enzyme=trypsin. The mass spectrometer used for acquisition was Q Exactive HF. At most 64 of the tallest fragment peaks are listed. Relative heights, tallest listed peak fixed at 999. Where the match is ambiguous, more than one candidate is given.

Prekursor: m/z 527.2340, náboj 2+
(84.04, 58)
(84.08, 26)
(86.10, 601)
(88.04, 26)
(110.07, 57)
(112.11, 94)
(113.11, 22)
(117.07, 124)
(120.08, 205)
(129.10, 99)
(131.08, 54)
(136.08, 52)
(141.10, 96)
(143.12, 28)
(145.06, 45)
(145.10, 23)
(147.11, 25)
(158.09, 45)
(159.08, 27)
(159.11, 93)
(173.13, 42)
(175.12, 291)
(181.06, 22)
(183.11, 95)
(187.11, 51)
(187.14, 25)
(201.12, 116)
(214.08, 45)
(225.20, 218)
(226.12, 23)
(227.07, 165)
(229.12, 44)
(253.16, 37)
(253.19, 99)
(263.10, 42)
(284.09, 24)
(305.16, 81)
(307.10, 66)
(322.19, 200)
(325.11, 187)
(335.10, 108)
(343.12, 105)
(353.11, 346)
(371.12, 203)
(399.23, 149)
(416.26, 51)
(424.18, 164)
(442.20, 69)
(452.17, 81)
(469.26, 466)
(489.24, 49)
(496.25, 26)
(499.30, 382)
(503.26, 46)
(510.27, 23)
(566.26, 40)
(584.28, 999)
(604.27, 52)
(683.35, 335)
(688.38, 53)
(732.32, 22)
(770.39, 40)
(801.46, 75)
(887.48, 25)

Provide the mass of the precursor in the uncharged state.
1052.453 Da; that is (m/z − 1.00728) times 2.

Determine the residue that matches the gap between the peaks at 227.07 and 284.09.
That is a gap of 57.02, so it matches glycine (G) (residue mass 57.02).

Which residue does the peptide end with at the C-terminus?
Arginine (R).

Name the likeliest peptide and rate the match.
1. (-17.03)-QDGSVDFFR (confidence 99%)

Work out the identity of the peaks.
175.12 y1, 322.19 y2, 469.26 y3, 584.28 y4, 683.35 y5, 770.39 y6, 227.07 b2, 284.09 b3, 371.12 b4, 158.09 y1-NH3, 305.16 y2-NH3, 353.11 b4-H2O, 452.17 b5-H2O, 84.04 a1, 343.12 a4, 117.07 GS-CO internal, 145.06 GS internal, 159.11 SV-CO internal, 187.11 SV internal, 263.10 DF internal, 88.04 immonium D, 120.08 immonium F

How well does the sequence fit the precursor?
Taking 527.2354 as the calculated m/z, the error equals -2.7 ppm.

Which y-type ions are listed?
y1, y2, y3, y4, y5 and y6.

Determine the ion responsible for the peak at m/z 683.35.
m/z 683.35 is labelled y5, which refers to the last 5 residues (VDFFR), charge 1+.